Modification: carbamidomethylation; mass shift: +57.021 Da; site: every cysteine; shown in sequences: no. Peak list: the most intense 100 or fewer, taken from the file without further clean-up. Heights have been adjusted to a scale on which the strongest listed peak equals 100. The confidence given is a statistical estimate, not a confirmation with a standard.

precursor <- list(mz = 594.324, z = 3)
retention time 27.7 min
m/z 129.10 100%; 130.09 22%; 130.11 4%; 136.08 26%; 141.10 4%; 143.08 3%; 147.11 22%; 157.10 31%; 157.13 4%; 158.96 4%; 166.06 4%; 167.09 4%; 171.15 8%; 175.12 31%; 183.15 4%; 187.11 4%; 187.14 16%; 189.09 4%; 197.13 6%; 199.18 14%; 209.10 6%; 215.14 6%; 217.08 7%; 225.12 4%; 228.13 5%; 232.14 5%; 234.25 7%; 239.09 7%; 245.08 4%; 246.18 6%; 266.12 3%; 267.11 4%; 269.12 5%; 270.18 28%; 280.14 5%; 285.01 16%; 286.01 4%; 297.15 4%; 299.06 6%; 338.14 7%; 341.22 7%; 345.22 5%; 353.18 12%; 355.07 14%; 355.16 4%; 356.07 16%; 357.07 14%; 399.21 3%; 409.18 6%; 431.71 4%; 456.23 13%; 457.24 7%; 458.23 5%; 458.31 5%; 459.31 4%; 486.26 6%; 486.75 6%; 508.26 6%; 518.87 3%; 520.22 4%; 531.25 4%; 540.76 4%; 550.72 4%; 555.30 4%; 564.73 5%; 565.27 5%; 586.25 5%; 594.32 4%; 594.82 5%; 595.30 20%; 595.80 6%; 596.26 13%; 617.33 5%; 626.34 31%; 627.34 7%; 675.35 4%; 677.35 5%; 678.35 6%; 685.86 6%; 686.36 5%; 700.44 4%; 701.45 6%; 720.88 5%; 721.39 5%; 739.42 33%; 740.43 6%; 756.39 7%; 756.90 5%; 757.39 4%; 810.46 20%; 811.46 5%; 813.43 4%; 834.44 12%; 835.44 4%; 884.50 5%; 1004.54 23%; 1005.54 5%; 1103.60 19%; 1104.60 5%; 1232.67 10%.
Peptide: (+43.01)-IIAAHEVGHALGLGHSR
Estimated confidence: 0.99
Molecular formula: C77H125N27O22; Monoisotopic mass: 1779.9492 Da; Intensity explained: 52%; Bonds covered: 13 of 16; Protein match: Matrix metalloproteinase-19 (MMP19, Q99542); Position in protein: 208-224; Residues whose order the peaks leave open: A4-H5, G12-L13, H15-S16
Annotated peaks:
175.12,y1
399.21,y3
456.23,y4
626.34,y6
739.42,y7
810.46,y8
1004.54,y10
1103.60,y11
1232.67,y12
720.88,y14 2+
756.39,y15 2+
157.10,b1
270.18,b2
341.22,b3
678.35,b6
834.44,b8
486.26,b9 2+
129.10,a1
594.32,parent 3+
143.08,int. AA
209.10,int. AH
228.13,int. GLG
266.12,int. GHA
267.11,int. HE
280.14,int. AAH
338.14,int. AHE
409.18,int. AAHE
130.11,a1 isotope
457.24,y4 isotope
627.34,y6 isotope
721.39,y14 2+ isotope
740.43,y7 isotope
756.90,y15 2+ isotope
757.39,y15 2+ 2nd isotope
811.46,y8 isotope
835.44,b8 isotope
1005.54,y10 isotope
1104.60,y11 isotope

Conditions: The sample was sourced from Homo sapiens. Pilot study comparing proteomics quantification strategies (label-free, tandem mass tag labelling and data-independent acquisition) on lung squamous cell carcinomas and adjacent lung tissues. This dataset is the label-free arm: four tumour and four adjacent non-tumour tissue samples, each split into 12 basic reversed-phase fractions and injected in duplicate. Recorded for this sample: material: lung tissue; clinical group: lung squamous cell carcinoma tumor; method: label-free LC-MS/MS, Q Exactive, basic reversed-phase fractionation; fraction: bRPLC fraction 11. The peptides result from digestion with trypsin. The fragmentation method was HCD.